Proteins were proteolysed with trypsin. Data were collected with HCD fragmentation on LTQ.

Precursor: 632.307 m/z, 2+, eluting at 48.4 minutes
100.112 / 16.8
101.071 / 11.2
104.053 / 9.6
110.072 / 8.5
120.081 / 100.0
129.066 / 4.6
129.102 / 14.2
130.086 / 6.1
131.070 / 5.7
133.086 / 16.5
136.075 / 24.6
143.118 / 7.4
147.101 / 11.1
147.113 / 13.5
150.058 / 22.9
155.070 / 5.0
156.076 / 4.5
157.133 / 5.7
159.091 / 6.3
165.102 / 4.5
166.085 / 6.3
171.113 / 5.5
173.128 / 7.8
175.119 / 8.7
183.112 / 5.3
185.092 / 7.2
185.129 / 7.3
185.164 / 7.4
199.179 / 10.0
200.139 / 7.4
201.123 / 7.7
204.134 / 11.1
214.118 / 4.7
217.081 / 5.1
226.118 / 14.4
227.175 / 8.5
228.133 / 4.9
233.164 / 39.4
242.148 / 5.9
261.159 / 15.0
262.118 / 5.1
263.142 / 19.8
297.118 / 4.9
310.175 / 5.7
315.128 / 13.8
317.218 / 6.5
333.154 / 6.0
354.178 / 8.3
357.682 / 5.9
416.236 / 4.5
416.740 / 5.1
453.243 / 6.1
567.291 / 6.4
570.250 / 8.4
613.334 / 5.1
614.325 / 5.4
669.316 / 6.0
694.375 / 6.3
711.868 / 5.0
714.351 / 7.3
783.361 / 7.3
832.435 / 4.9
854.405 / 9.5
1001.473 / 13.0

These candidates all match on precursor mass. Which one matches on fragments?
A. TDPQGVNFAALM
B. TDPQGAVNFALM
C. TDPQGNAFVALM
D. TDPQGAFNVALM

Answer: B
Matching the b and y ions to the spectrum gives 4 for A, 7 for B, 4 for C and 5 for D.

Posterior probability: 99%
Assignments: 120.081 (Imm-F), 150.058 (y1), 263.142 (y2), 1001.473 (b10), 101.071 (Imm-Q), 104.053 (Imm-M), 570.250 (b6), 354.178 (internal PQGA), 783.361 (b8), 567.291 (internal PQGAVN), 453.243 (internal PQGAV), 333.154 (internal NFA), 669.316 (b7), 217.081 (b2), 228.133 (internal GAV)